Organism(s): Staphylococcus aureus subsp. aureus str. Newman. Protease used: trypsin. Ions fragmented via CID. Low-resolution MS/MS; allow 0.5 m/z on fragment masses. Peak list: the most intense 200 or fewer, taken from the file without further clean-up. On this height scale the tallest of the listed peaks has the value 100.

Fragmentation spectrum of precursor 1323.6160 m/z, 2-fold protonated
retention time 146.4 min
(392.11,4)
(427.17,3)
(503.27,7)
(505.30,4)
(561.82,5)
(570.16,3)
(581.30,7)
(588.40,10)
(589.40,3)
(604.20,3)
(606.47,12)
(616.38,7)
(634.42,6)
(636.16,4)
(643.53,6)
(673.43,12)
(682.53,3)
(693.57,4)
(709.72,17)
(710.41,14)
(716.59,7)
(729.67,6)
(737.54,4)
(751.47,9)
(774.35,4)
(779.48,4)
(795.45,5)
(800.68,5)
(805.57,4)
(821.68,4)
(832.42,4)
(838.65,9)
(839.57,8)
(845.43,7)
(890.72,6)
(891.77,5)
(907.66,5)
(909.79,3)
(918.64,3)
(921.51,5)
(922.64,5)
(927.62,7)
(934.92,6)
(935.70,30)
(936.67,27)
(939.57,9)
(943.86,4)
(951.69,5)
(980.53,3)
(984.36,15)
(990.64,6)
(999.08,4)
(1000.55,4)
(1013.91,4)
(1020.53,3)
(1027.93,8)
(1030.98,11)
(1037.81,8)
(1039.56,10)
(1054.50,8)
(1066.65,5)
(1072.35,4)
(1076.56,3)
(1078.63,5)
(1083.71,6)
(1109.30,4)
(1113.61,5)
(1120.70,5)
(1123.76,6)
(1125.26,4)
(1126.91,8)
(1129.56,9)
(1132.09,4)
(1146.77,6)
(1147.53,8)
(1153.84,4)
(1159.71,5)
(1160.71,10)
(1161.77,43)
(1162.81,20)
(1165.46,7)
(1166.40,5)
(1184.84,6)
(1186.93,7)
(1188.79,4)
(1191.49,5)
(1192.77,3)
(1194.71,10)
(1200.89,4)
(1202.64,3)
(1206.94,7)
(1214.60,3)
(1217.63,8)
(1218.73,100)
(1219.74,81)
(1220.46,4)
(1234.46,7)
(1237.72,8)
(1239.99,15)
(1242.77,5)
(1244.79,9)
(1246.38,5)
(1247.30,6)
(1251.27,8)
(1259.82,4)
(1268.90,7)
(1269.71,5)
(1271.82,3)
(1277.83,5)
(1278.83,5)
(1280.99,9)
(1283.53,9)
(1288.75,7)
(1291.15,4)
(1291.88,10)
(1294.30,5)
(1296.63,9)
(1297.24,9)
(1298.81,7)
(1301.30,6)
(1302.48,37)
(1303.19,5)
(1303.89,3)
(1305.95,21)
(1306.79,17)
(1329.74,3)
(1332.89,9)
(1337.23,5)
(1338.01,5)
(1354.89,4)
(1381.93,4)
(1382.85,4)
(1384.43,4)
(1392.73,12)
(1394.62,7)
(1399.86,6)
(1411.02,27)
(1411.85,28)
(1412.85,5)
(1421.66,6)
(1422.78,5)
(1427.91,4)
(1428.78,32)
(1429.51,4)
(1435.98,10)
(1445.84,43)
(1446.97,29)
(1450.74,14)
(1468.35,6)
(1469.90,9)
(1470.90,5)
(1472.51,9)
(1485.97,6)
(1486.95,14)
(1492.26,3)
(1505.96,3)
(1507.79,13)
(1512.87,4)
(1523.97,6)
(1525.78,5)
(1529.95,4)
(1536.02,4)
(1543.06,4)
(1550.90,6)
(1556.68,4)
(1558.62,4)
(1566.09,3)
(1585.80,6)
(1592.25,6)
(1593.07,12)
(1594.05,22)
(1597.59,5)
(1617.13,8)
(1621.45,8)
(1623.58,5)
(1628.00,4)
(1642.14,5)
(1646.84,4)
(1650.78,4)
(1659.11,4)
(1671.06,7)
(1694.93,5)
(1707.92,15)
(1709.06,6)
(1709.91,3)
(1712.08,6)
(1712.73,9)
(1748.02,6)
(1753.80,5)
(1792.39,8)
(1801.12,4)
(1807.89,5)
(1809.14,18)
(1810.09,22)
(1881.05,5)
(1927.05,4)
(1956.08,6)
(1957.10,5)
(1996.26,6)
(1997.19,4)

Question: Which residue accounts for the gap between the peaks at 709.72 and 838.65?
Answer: Gap 128.93: glutamate (E), residue mass 129.04.

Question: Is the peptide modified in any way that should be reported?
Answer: Yes. The peptide carries the following: oxidation on M2 and a heavy SILAC label on K22.

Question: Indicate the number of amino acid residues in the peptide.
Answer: It contains 22 residues.

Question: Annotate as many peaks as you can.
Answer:
y10	1218.73
y10 isotope	1219.74
y12	1445.84
y9	1161.77
b12	1428.78
y7	935.70
y12 isotope	1446.97
b12-17	1411.85
y15 isotope	1810.09
y9 isotope	1162.81
y15	1809.14
y5	709.72
y14	1707.92
a5	606.47
y13	1593.07
b6-18	673.43
b8	939.57
y6	838.65
b9	1054.50
b5-18	616.38
b4-18	503.27
b5	634.42
y14 isotope	1709.06
y16	1956.08
b15-17	1694.93
b8-18	921.51
y16 isotope	1957.10
b12-17 isotope	1412.85
y12-18	1427.91

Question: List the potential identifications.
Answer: EM[Oxidation]EDLGFTDFNLGPEPEFFLFK[Label:13C(6)15N(2)]
ID confidence: very strong
Next best: nothing close

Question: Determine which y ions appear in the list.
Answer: y5, y6, y7, y9, y10, y12, y13, y14, y15 and y16.

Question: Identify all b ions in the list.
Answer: b5, b8, b9 and b12.

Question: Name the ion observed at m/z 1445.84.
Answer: The ion y12 gives the peak at m/z 1445.84; it corresponds to the last 12 residues (NLGPEPEFFLFK), charge 1+.